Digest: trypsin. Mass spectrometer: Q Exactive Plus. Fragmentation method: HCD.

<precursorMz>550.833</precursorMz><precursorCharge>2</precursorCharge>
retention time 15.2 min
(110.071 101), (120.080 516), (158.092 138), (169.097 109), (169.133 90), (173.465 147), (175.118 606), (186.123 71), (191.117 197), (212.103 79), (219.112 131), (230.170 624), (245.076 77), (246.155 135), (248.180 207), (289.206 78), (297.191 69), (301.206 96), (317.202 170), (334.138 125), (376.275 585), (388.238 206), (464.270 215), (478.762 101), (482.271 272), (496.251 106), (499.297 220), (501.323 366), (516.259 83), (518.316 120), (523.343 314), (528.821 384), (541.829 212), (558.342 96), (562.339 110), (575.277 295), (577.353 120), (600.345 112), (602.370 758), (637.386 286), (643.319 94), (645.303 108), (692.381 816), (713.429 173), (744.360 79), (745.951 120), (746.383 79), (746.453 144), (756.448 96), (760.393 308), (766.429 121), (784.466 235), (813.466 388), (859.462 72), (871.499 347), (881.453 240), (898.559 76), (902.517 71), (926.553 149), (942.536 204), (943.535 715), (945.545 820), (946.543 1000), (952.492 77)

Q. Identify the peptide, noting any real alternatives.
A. [TMT6plex]-SALTPGGLR
Reliability: secure, 99%

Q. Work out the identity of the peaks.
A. 175.12 (y1+), 499.30 (y5+), 600.35 (y6+), 713.43 (y7+), 784.47 (y8+), 317.20 (b1+), 388.24 (b2+), 501.32 (b3+), 602.37 (b4+), 756.45 (b6+), 813.47 (b7+), 926.55 (b8+), 158.09 (y1-NH3+), 482.27 (y5-NH3+), 289.21 (a1+), 898.56 (a8+), 541.83 (prec-H2O++), 212.10 (PGG internal), 230.17 (cleaved tag)

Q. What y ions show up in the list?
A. y1, y5, y6, y7 and y8.

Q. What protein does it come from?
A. Serine hydroxymethyltransferase (CTHT_0047070, G0S9T2, Chaetomium thermophilum), residues 432 to 440 (not unique: other genes encoding it, 1).

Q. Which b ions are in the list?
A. b1, b2, b3, b4, b6, b7 and b8.

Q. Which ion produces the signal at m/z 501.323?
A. The identity of the m/z 501.323 peak is b3+: the first 3 residues (SAL), charge 1+.